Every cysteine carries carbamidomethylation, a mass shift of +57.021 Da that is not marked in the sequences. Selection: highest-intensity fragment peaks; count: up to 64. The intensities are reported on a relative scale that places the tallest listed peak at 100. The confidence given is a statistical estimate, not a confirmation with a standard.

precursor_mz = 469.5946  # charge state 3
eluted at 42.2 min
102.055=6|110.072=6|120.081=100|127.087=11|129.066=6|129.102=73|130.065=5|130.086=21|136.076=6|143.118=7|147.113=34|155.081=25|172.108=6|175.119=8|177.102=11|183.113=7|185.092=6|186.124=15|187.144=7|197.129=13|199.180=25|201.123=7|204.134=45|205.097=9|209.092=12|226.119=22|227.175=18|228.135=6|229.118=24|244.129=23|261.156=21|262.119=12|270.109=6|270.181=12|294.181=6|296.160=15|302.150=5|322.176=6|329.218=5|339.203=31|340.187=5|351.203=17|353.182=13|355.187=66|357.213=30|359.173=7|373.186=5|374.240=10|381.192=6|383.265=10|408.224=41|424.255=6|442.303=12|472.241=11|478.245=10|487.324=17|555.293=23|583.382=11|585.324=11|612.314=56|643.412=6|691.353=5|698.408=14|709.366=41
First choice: DKLILDPGFGFGK [0.99]
Mods: none
Elemental formula: C67H103N15O18
Precursor mass error: +1.0 ppm
Matched intensity: 75%
Cleavages seen: 10 of 12
Protein match: Dihydropteroate synthase (folP, B6END7)
Observed mass: 1405.762 Da
Order not fixed by the main ion series: D1-K2
Marked peaks:
120.081: immonium F
129.102: y(1)-H2O
355.187: y(7)++
612.314: y(6)
204.134: y(2)
709.366: y(7)
408.224: y(4)
147.113: y(1)
339.203: b(3)-H2O
357.213: b(3)
199.180: int LI-CO
155.081: int PG
229.118: int LD
555.293: y(5)
244.129: b(2)
226.119: b(2)-H2O
130.086: y(1)-NH3
227.175: int LI
351.203: y(3)
186.124: y(2)-H2O
698.408: b(6)
262.119: int GFG
177.102: int GF-CO
583.382: b(5)
127.087: int PG-CO
205.097: int GF
359.173: int PGFG
201.123: int LD-CO
270.109: int DPG
340.187: b(3)-NH3
329.218: a(3)
302.150: int PGF

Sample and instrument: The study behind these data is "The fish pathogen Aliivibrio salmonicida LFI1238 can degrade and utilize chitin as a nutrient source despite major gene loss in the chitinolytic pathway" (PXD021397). Sample: Aliivibrio salmonicida LFI1238. Sample conditions: strain: LFI1238; medium: minimal medium with 1% beta-chitin as sole carbon source; time: mid-exponential phase. The peptides result from digestion with trypsin. Instrument used: Q Exactive. Fragmentation used: HCD.